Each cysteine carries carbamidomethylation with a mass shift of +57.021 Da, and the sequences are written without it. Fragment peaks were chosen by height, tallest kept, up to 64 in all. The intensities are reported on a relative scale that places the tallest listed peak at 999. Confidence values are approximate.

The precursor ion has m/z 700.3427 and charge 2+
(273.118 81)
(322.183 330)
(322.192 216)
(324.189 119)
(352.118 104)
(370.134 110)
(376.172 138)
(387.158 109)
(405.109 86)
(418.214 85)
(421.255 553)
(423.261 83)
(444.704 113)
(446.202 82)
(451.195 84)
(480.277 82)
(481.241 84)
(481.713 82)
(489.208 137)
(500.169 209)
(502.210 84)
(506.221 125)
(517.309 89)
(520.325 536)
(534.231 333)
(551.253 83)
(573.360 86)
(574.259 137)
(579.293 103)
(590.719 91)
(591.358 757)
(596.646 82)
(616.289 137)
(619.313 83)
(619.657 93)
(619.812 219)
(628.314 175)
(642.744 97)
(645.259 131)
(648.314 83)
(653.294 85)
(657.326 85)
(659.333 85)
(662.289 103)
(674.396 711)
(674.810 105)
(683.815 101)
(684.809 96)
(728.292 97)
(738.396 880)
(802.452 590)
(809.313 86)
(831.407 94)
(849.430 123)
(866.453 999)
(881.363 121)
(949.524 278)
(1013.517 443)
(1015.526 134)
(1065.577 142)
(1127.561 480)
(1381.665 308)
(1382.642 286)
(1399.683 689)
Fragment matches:
322.183 y2 +FR
421.255 y3 +V
520.325 y4 +V
591.358 y5 +A
738.396 y6 +M(ox)
866.453 y7 +Q
1013.517 y8 +F
1127.561 y9 +N
628.314 y10^2+ +Q
273.118 b3 +SGQ
387.158 b4 +N
534.231 b5 +F
662.289 b6 +Q
809.313 b7 +M(ox)
674.396 y6-CH4SO
802.452 y7-CH4SO
849.430 y7-NH3
949.524 y8-CH4SO
648.314 y11-NH3^2+
370.134 b4-NH3
645.259 b6-NH3
446.202 internal QM(ox)AV
Possible sequences:
1) SGQNFQM(ox)AVVFR (prob. 99%)
Modifications: oxidation on M7; Elemental formula: C61H94N18O18S

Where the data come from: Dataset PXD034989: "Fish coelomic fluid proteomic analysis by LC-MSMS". Cleavage enzyme: trypsin. Spectra were acquired on timsTOF Pro.